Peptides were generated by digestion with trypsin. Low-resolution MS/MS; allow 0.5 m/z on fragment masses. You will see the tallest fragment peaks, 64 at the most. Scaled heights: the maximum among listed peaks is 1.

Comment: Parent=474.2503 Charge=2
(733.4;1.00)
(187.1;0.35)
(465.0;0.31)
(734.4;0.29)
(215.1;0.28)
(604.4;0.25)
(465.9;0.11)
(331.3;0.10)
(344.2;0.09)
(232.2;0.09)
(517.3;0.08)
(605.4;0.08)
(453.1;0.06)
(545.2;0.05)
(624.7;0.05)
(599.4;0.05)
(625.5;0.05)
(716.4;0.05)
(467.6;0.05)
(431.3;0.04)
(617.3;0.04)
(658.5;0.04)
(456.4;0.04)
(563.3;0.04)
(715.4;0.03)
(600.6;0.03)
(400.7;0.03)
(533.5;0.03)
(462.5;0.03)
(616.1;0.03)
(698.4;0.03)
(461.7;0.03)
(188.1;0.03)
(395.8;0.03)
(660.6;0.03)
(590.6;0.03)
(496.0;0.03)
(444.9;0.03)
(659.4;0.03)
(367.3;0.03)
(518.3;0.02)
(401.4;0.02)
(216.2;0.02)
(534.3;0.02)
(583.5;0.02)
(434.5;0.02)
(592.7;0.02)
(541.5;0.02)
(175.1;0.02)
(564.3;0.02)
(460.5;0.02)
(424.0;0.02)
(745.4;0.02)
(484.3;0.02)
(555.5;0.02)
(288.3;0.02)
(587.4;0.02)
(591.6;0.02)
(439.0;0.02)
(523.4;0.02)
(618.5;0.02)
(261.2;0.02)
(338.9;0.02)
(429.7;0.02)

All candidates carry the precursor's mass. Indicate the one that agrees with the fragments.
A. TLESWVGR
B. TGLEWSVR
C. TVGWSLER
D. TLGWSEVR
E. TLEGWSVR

Answer: A
b and y ions matched: 13 for A, 5 for B, 2 for C, 7 for D and 9 for E.

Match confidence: 99%
Peak assignments: 175.1: y1, 232.2: y2, 331.3: y3, 517.3: y4, 604.4: y5, 733.4: y6, 215.1: b2, 344.2: b3, 431.3: b4, 617.3: b5, 715.4: y6-H2O, 698.4: b6-H2O, 187.1: a2, 465.0: prec-H2O 2+, 518.3: y4 isotope, 605.4: y5 isotope, 618.5: b5 isotope, 734.4: y6 isotope